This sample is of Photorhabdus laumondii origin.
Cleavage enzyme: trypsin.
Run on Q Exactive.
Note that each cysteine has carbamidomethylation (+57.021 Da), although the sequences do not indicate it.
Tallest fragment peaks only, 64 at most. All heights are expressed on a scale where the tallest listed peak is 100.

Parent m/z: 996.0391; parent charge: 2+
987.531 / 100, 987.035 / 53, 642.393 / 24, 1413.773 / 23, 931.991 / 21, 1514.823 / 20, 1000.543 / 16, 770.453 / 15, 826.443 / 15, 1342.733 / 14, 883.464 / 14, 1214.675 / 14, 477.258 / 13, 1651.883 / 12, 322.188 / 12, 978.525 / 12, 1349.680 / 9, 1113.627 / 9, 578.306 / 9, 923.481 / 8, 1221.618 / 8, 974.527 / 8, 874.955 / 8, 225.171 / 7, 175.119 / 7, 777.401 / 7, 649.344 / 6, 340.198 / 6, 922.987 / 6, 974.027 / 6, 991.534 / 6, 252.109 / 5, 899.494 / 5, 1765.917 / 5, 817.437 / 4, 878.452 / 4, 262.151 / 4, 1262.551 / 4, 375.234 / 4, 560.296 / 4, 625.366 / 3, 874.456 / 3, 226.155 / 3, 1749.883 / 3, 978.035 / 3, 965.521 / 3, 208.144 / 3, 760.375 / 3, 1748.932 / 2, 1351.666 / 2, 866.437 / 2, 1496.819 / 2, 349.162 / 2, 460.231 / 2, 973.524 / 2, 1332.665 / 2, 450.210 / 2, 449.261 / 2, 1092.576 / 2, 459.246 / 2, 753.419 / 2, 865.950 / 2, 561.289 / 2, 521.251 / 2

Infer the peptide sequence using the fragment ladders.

Neutral precursor mass: 1990.064 Da, from m/z 996.0391 at charge 2+.

In the y series, reading runs from the C-terminus and begins at water plus a proton (19.018):
y1 175.119: +156.101 = R
y2 262.151: +87.032 = S
y3 375.234: +113.083 = L/I
y? 642.393: +267.159 = an unresolved gap
y? 770.453: +128.060 = Q
y? 899.494: +129.041 = E
y? 1000.543: +101.049 = T
y? 1113.627: +113.084 = L/I
y? 1214.675: +101.048 = T
y? 1342.733: +128.058 = Q
y? 1413.773: +71.040 = A
y? 1514.823: +101.050 = T
y? 1651.883: +137.060 = H
y? 1765.917: +114.034 = N
Interval from the last y ion to the full peptide (MH+): 225.15 = a gap (could be K + P, in either order)

Reading from the N-terminal end, the b series starts at a proton (1.007):
b2 226.155: +225.148 = a gap (could be K + P, in either order)
b3 340.198: +114.043 = N
b4 477.258: +137.060 = H
b5 578.306: +101.048 = T
b6 649.344: +71.038 = A
b7 777.401: +128.057 = Q
b8 878.452: +101.051 = T
b9 991.534: +113.082 = L/I
b10 1092.576: +101.042 = T
b11 1221.618: +129.042 = E
b12 1349.680: +128.062 = Q

Partial sequence: <gap 225.148>NHTAQTLTEQ<gap 267.159>LSR. Any L could be I.

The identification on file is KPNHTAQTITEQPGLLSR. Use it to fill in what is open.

KP accounts for the 225.148 gap (calc. 225.148).
PGL accounts for the 267.159 gap (calc. 267.158).
Its calculated mass is 1990.060 Da, and the precursor gives 1990.064.

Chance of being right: 99%
Peak identities: 175.119: y_1; 208.144: b_2-H2O; 226.155: b_2; 252.109: int NH; 262.151: y_2; 322.188: b_3-H2O; 340.198: b_3; 349.162: int PNH; 375.234: y_3; 449.261: a_4; 450.210: int PNHT; 459.246: b_4-H2O; 460.231: b_4-NH3; 477.258: b_4; 521.251: int PNHTA; 560.296: b_5-H2O; 578.306: b_5; 625.366: y_6-NH3; 642.393: y_6; 649.344: b_6; 753.419: y_7-NH3; 760.375: b_7-NH3; 770.453: y_7; 777.401: b_7; 817.437: y_15-H2O^2; 826.443: y_15^2; 874.456: y_16-H2O^2; 874.955: y_16-NH3^2; 878.452: b_8; 883.464: y_16^2; 899.494: y_8; 922.987: y_17-H2O^2; 923.481: y_17-NH3^2; 931.991: y_17^2; 973.524: b_9-H2O; 987.035: p-H2O^2; 987.531: p-NH3^2; 991.534: b_9; 1000.543: y_9; 1092.576: b_10; 1113.627: y_10; 1214.675: y_11; 1221.618: b_11; 1332.665: b_12-NH3; 1342.733: y_12; 1349.680: b_12; 1413.773: y_13; 1496.819: y_14-H2O; 1514.823: y_14; 1651.883: y_15; 1765.917: y_16